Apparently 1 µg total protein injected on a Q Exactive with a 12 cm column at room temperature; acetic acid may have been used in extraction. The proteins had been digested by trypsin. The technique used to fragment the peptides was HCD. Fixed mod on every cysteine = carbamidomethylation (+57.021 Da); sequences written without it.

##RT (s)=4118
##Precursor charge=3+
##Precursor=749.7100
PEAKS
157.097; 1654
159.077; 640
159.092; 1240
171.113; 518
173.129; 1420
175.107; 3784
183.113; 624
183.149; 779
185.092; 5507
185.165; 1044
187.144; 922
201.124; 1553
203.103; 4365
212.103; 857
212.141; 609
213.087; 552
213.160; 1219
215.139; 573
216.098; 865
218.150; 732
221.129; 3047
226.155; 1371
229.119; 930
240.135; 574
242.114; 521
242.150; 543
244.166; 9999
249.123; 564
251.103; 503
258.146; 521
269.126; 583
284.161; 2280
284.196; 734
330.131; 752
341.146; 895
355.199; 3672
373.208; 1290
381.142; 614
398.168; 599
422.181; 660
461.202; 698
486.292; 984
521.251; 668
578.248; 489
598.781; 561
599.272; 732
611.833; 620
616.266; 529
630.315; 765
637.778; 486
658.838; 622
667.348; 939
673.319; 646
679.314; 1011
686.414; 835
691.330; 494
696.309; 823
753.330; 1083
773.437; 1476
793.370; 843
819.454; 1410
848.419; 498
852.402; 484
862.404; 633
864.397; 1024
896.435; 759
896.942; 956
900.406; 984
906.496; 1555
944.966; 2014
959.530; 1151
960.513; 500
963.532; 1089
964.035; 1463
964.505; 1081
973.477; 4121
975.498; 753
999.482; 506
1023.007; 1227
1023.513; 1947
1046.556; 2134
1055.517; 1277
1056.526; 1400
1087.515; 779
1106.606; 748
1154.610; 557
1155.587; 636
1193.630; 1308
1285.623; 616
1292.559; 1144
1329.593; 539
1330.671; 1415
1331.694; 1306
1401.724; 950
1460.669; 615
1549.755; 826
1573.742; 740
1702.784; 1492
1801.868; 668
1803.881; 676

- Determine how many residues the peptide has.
  A total of 20 residues.

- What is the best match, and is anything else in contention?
  TTVGPNEFAHFSWSSIIEPK
Reliability: confident

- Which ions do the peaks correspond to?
  internal VG (157.097) | imm(W) (159.092) | internal TV-CO (173.129) | a2 (175.107) | internal TV-H2O (183.113) | b2-H2O (185.092) | internal TV (201.124) | b2 (203.103) | internal PN (212.103) | y2-H2O (226.155) | internal TVG-H2O (240.135) | y2 (244.166) | internal TVG (258.146) | internal GPN (269.126) | b3-H2O (284.161) | internal PNE (341.146) | y3-H2O (355.199) | y3 (373.208) | internal GPNE (398.168) | y4 (486.292) | y6 (686.414) | internal PNEFAH (696.309) | y7 (773.437) | y15 2+ (896.435) | y15 2+ 13C (896.942) | b9-NH3 (900.406) | y16 2+ (944.966) | y8 (959.530) | y17 2+ (973.477) | y18 2+ (1023.007) | y18 2+ 13C (1023.513) | y9 (1046.556) | y10 (1193.630) | y11 (1330.671) | y12 (1401.724)

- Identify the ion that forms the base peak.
  Assignment for m/z 244.166: y2, i.e. the last 2 residues (PK), charge 1+.

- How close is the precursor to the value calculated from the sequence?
  With a calculated m/z of 749.7075, the error comes to +3.3 ppm.

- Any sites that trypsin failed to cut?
  No.